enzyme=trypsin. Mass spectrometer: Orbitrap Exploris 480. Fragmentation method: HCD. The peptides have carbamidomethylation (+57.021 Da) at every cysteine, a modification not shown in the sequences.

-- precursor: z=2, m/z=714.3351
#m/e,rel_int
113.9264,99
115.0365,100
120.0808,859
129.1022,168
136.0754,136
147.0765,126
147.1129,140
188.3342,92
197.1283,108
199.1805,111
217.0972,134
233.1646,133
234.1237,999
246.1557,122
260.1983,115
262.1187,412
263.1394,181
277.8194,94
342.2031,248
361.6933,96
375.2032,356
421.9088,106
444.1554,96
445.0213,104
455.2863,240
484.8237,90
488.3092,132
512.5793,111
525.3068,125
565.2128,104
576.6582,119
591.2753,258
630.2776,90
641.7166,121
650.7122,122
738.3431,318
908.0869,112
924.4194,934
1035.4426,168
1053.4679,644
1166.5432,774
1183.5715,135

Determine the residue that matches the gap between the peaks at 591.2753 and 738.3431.
The residue matching the gap of 147.0678 is phenylalanine (F), residue mass 147.0684.

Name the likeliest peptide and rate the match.
NFLEWFSEEAR, firm, 99%

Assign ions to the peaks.
246.1557: y2, 591.2753: y5, 738.3431: y6, 1166.5432: y9, 262.1187: b2, 375.2032: b3, 924.4194: b7, 1053.4679: b8, 234.1237: a2, 120.0808: F immonium